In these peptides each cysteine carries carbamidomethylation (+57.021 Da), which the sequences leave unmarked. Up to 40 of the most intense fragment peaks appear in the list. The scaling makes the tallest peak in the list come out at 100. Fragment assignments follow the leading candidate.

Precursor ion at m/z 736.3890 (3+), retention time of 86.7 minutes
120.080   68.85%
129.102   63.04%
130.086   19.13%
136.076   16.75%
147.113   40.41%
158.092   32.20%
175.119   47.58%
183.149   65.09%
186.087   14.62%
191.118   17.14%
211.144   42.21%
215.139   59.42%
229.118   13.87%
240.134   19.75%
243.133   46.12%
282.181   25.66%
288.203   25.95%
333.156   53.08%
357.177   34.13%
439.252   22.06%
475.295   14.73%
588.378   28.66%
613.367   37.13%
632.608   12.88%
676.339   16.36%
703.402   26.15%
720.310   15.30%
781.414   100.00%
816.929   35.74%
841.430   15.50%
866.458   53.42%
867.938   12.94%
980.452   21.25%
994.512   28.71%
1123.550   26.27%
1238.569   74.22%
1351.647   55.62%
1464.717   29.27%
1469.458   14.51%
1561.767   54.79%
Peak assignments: 175.119 -> y1 +R, 475.295 -> y4 +ATK, 588.378 -> y5 +L, 703.402 -> y6 +D, 866.458 -> y7 +Y, 994.512 -> y8 +Q, 1123.550 -> y9 +E, 1238.569 -> y10 +D, 676.339 -> y11(2+) +L, 781.414 -> y13(2+) +PL, 816.929 -> y14(2+) +A, 243.133 -> b2 +LE, 357.177 -> b3 +N, 158.092 -> y1-17, 215.139 -> a2, 183.149 -> internal PL-28, 186.087 -> internal NA, 211.144 -> internal PL, 229.118 -> internal LD, 282.181 -> internal APL, 333.156 -> internal NAF, 439.252 -> internal PLLD, 120.080 -> Imm-F, 136.076 -> Imm-Y
Top hit: LENAFAPLLDEQYDLATKR - almost certain, 99%
Formula: C99H155N25O32
Calculated monoisotopic mass: 2206.1270 Da
Share of listed intensity explained: 68%
Bond coverage: 13 of 18
From protein: Golgi phosphoprotein 3 (GOLPH3, Q9H4A6)
Position in protein: 249-267
Protein's organism: Homo sapiens

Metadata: In terms of species, the sample is from Homo sapiens. Experimental condition: clinical group: histologically normal; time: fetal; material: liver; extract: basic reversed-phase peptide fractionation; method: basic reversed-phase fractionation, LTQ Orbitrap Elite; fraction: 31. Fragmented by HCD.